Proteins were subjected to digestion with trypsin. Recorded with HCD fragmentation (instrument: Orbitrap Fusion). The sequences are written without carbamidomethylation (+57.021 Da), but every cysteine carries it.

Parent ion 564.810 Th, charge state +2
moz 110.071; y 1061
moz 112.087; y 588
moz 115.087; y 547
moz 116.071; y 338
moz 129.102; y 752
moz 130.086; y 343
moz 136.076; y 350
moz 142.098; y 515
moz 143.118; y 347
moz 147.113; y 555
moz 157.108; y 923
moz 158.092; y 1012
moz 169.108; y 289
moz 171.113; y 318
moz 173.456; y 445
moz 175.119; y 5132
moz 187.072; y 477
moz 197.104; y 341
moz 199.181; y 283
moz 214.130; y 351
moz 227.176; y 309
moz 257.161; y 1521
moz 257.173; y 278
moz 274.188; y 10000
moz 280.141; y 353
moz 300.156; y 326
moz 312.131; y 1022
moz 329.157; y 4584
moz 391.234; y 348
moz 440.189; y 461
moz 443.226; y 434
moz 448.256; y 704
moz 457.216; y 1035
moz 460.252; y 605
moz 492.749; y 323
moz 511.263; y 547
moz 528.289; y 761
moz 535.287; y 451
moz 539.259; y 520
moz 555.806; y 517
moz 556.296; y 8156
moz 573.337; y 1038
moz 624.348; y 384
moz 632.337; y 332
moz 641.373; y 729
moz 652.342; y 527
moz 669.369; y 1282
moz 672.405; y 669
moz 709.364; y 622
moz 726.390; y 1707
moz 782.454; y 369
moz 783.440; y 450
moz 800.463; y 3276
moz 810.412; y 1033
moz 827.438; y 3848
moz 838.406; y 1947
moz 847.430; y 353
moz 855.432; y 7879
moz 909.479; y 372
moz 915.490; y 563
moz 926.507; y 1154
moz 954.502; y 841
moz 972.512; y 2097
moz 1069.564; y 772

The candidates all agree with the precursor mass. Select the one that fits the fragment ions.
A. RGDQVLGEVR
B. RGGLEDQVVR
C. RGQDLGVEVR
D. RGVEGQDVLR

A, namely RGDQVLGEVR.

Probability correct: 0.99
Assigned peaks: Imm-R-NH3 (112.087), int LG-CO (143.118), y1-H2O (157.108), y1-NH3 (158.092), int LG (171.113), y1 (175.119), int GE (187.072), b2-NH3 (197.104), b2 (214.130), y2-NH3 (257.161), y2 (274.188), int LGE (300.156), b3-NH3 (312.131), b3 (329.157), b4-NH3 (440.189), y4-NH3 (443.226), b4 (457.216), y4 (460.252), b5-NH3 (539.259), precursor-H2O 2+ (555.806), precursor-NH3 2+ (556.296), y5 (573.337), a6 (641.373), b6-NH3 (652.342), b6 (669.369), y6 (672.405), b7-NH3 (709.364), b7 (726.390), y7-H2O (782.454), y7-NH3 (783.440), y7 (800.463), a8 (827.438), b8-NH3 (838.406), b8 (855.432), y8 (915.490), a9 (926.507), b9 (954.502), y9 (972.512)
Probably mixed in: AAHNDAVGPFK (2+, m/z 563.79): y1 (147.113), b3 (280.141), y3 (391.234), y4 (448.256), y8 (847.430)